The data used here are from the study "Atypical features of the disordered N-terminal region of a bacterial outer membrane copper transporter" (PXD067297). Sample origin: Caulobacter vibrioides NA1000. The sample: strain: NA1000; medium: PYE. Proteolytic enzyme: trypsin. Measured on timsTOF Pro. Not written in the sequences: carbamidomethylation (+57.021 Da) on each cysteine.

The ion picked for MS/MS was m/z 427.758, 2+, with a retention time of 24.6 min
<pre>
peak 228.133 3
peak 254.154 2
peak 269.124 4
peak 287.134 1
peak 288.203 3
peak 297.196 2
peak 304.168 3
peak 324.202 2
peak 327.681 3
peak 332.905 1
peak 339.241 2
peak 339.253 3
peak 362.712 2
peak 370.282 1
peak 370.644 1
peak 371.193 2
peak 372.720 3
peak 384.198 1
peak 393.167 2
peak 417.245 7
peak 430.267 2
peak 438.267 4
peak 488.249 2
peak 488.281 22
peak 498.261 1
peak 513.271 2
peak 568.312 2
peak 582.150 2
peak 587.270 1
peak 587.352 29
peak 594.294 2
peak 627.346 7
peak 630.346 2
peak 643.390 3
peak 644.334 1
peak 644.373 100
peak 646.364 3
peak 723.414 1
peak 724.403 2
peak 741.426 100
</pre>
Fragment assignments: 417.245 [y3 +IER] | 488.281 [y4 +A] | 587.352 [y5 +V] | 644.373 [y6 +G] | 741.426 [y7 +P] | 438.267 [b5] | 287.134 [y2-NH3] | 627.346 [y6-NH3] | 723.414 [y7-H2O] | 724.403 [y7-NH3] | 228.133 [int(GVA)]
Candidate peptides: {"LPGVAIER": "99%"}
Mods: none | Formula: C38H67N11O11 | Theoretical neutral mass: 853.5022 Da | Share of listed intensity explained: 83% | Organism: Caulobacter vibrioides | Precursor neutral mass: 853.501 Da | Residues whose order the peaks leave open: I6-R8